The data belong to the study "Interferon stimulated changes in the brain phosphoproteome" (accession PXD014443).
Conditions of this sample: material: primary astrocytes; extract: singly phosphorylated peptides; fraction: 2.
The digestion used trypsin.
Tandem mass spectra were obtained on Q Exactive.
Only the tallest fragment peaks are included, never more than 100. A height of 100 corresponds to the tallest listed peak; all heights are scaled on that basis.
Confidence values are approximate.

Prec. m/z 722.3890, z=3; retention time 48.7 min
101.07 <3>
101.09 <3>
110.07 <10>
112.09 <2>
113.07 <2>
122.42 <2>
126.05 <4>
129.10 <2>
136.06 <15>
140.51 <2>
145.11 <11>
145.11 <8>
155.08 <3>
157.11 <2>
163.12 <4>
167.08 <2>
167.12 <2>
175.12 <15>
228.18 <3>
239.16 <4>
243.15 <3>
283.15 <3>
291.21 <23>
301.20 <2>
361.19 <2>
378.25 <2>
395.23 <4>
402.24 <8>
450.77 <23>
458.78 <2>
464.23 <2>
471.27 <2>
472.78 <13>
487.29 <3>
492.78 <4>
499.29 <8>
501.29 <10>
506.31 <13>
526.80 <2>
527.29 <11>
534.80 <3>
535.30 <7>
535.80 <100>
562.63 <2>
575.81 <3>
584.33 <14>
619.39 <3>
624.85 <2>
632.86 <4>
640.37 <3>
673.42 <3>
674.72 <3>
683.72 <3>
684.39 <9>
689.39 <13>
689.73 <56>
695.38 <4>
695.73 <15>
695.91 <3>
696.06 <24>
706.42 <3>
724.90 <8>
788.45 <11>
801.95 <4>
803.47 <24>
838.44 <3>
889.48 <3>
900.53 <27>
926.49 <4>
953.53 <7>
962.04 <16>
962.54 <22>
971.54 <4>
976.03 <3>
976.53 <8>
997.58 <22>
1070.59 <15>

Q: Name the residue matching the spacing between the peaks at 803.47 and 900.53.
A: Peak-to-peak difference 97.06; matches proline (P), residue mass 97.05.

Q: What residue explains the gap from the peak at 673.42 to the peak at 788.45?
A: The match is aspartate (D): gap 115.03, residue mass 115.03.

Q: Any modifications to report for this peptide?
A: Yes, it is modified: an iTRAQ 4-plex tag on the N-terminus, an iTRAQ 4-plex tag on K4, phosphorylation on S8 and an iTRAQ 4-plex tag on K16.

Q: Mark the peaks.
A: y1 291.21, y3 506.31, y4 619.39, y5 706.42, y6 803.47, y6²⁺ 402.24, y7 900.53, y7²⁺ 450.77, y8 997.58, y8²⁺ 499.29, b4 673.42, b5 788.45, b6²⁺ 472.78, b7²⁺ 501.29, y5-NH3 689.39, y11-H3PO4²⁺ 640.37, b7-NH3²⁺ 492.78, b8-H3PO4 1070.59, b8-H3PO4²⁺ 535.80, b9-H3PO4²⁺ 584.33, b10-H3PO4²⁺ 632.86, b12-H3PO4²⁺ 724.90, p-H3PO4³⁺ 689.73, internal PPSL 395.23, immonium Q 101.07, immonium R-NH3 112.09, cleaved tag 145.11

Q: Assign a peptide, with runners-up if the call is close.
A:
1. [iTRAQ4plex]-GAQK[iTRAQ4plex]DRGS[Phospho]PPPSLSQK[iTRAQ4plex]	very strong, 99%

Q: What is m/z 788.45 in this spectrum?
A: m/z 788.45: b5, the first 5 residues (GAQKD), charge 1+.

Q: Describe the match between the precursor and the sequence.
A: Expected m/z 722.3862; deviation +3.9 ppm.

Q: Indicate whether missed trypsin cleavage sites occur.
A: Missed after K4 and R6; count 2.